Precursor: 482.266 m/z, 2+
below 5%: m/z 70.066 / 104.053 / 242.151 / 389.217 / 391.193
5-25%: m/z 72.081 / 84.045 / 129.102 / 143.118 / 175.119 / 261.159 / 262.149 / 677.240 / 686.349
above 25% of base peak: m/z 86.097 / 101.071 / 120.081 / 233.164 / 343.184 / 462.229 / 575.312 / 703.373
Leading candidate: FLQLAESR
Match confidence: 99%
Modified residues: none
Chemical formula: C43H70N12O13
Theoretical neutral mass: 962.5185 Da
Share of listed intensity explained: 91%
Backbone bonds with an ion: 6 of 7
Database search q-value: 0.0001
Protein: Protein tas (tas, Q88N98)
Protein positions: 189-196
Protein's organism: Pseudomonas putida
Neutral mass: 962.517 Da
Residues whose order the peaks leave open: F1-L2
Identified fragments:
ion	m/z
y1	175.119
y2	262.149
y3	391.193
y4	462.229
y5	575.312
y6	703.373
b2	261.159
b3	389.217
y6-NH3	686.349
y6-H2O++	343.184
a2	233.164
int. LQ	242.151
Imm-E-H2O	84.045
Imm-L/I	86.097
Imm-Q	101.071
Imm-F	120.081

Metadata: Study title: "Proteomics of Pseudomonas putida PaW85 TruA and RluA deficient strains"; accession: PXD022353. Sample: Pseudomonas putida KT2440. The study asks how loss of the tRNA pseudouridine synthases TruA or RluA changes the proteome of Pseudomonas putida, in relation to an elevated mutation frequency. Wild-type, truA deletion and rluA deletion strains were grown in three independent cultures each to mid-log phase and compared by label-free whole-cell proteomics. The sample: strain: PaW85 (KT2440 isogenic); material: whole cells; genotype: truA deletion; medium: M9 glucose + casamino acids; time: mid-log phase. Proteins were cut into peptides with trypsin. Data acquired on LTQ Orbitrap XL.